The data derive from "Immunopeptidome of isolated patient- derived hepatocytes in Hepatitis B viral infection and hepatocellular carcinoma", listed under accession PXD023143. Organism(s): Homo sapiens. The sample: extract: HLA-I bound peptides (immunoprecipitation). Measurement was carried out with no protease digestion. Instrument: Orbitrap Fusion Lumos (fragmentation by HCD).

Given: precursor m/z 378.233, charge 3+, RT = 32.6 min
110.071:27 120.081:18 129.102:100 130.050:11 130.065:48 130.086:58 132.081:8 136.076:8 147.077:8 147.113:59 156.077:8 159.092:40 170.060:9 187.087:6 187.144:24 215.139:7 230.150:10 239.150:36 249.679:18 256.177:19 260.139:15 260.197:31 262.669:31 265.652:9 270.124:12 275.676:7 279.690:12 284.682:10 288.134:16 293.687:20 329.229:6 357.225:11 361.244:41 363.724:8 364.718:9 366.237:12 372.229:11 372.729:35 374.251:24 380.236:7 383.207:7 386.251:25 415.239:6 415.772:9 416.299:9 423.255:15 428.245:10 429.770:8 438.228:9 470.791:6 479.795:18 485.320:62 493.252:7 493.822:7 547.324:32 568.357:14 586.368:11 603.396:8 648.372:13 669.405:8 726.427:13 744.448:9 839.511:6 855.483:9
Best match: VRTKTWTLK
ID confidence: 0.99
Elemental formula: C52H89N15O13; Monoisotopic mass: 1131.6764 Da; Matched intensity: 62%; Bond coverage: 7 of 8; From protein: Prostaglandin reductase 1 (PTGR1, Q14914); Location: 2-10; Species: Homo sapiens; Observed mass: 1131.677 Da
Ions assigned: 129.102: y1-H2O, 485.320: b4, 147.113: y1, 130.086: y1-NH3, 361.244: y3, 159.092: imm W, 239.150: b2-NH3, 547.324: y4, 260.197: y2, 386.251: internal RTK, 187.144: internal TL-CO, 293.687: b5^2, 256.177: b2, 120.081: b2-NH3^2, 288.134: internal TW, 260.139: internal TW-CO, 568.357: b5-H2O, 648.372: y5, 270.124: internal TW-H2O, 357.225: b3, 586.368: b5, 372.229: precursor-H2O^3, 428.245: b7-H2O^2, 284.682: b5-H2O^2, 230.150: internal TK, 265.652: y4-NH3^2, 855.483: b7-H2O, 215.139: internal TL, 329.229: a3